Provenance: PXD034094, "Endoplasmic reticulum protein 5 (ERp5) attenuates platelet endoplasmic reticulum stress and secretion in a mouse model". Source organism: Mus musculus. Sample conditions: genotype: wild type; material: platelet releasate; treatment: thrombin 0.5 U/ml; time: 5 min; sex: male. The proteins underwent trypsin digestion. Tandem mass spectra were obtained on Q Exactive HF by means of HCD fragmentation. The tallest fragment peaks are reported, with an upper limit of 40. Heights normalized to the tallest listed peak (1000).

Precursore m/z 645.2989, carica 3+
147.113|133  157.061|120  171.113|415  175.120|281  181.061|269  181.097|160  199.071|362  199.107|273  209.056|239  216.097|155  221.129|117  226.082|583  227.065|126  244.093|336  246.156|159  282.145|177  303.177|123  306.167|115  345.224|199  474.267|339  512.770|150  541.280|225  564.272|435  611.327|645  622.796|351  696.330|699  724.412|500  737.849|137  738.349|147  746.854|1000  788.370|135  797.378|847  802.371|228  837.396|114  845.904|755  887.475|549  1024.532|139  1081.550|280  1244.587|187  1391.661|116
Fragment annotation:
175.120  y(1) +R
246.156  y(2) +A
345.224  y(3) +V
474.267  y(4) +E
611.327  y(5) +H
306.167  y(5)^2+
724.412  y(6) +L
887.475  y(7) +Y
1024.532  y(8) +H
512.770  y(8)^2+
1081.550  y(9) +G
541.280  y(9)^2+
1244.587  y(10) +M[Dioxidation]
622.796  y(10)^2+
1391.661  y(11) +F
696.330  y(11)^2+
746.854  y(12)^2+ +T
797.378  y(13)^2+ +T
845.904  y(14)^2+ +P
564.272  y(14)^3+
244.093  b(2) +EN
737.849  y(12)-18^2+
788.370  y(13)-18^2+
837.396  y(14)-17^2+
226.082  b(2)-18
227.065  b(2)-17
216.097  a(2)
171.113  internal VA
181.097  internal PT-18
199.107  internal PT
738.349  y(12)-18^2+ iso1
First choice: ENPTTFM[Dioxidation]GHYLHEVAR
ID confidence: 0.90
Formula: C84H124N24O27S | Mass error: -2.1 ppm | Matched intensity: 86% | Bonds covered: 14 of 15 | Observed mass: 1932.875 Da | Order not shown by the fragments: E1-N2